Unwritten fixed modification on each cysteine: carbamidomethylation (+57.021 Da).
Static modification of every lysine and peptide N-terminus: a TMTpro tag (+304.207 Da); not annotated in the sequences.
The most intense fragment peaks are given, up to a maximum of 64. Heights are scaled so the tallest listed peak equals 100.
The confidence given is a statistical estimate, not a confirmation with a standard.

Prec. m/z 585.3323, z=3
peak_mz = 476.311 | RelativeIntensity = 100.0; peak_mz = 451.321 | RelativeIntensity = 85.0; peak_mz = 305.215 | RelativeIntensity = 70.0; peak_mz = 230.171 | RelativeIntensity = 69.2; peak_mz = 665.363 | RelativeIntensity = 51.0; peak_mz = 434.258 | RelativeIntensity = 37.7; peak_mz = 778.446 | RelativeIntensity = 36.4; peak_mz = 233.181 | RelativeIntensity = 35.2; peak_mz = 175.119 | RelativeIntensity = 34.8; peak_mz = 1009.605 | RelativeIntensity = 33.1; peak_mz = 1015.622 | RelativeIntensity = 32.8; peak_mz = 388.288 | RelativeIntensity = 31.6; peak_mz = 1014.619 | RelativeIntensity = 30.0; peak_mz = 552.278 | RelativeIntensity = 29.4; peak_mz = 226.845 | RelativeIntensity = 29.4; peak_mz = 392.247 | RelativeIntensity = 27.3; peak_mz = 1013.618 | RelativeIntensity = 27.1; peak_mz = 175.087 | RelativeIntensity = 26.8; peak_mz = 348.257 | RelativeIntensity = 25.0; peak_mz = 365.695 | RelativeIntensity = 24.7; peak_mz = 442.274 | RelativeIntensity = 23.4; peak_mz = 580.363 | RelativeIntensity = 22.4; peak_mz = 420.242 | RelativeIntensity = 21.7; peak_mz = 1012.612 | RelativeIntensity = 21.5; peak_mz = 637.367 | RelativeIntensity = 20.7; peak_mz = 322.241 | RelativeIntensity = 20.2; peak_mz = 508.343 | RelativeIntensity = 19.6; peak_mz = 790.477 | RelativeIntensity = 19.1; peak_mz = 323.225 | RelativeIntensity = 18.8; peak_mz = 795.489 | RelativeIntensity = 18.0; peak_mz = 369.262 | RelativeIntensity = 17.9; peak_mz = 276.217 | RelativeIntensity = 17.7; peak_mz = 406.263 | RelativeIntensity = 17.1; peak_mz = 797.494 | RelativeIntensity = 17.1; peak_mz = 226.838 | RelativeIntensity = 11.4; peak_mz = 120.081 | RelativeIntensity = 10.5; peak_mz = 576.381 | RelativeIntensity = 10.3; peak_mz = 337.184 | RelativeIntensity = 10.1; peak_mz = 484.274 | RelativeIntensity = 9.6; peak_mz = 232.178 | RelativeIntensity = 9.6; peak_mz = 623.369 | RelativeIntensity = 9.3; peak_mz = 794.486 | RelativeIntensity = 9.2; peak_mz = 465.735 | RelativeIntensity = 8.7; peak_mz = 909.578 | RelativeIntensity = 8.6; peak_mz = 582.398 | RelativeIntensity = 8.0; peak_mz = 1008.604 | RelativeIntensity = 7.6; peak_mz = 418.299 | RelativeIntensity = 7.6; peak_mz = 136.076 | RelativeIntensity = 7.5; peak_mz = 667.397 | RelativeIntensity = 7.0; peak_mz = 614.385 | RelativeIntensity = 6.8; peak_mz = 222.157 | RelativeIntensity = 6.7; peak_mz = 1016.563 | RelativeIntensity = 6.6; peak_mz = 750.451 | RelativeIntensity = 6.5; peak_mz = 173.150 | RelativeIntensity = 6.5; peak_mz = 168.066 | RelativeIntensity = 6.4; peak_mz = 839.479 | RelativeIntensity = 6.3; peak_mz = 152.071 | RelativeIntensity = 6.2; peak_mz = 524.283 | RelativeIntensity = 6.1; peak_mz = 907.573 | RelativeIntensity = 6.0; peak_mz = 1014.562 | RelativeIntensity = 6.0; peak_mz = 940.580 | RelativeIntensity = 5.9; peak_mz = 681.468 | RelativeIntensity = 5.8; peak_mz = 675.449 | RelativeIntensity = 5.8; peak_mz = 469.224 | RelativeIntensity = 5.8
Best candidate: SCLIHTASEK 99%
Cleavages seen: 8 of 9 | Observed mass: 1752.975 Da
Ions assigned: 451.32 is y1 | 305.22 is tag ion | 665.36 is b3 | 778.45 is b4 | 552.28 is b2 | 392.25 is b1 | 580.36 is y2 | 420.24 is y5(2+) | 637.37 is a3 | 667.40 is y3 | 750.45 is a4 | 839.48 is y5 | 524.28 is a2

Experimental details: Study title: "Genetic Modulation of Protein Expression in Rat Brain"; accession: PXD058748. The analysed material came from Rattus norvegicus. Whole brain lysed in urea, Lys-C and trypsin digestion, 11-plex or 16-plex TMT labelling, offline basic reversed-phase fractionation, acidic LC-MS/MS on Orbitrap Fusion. Sample details: material: whole brain. For digestion, trypsin was used. MS instrument: Orbitrap Fusion | fragmentation: HCD.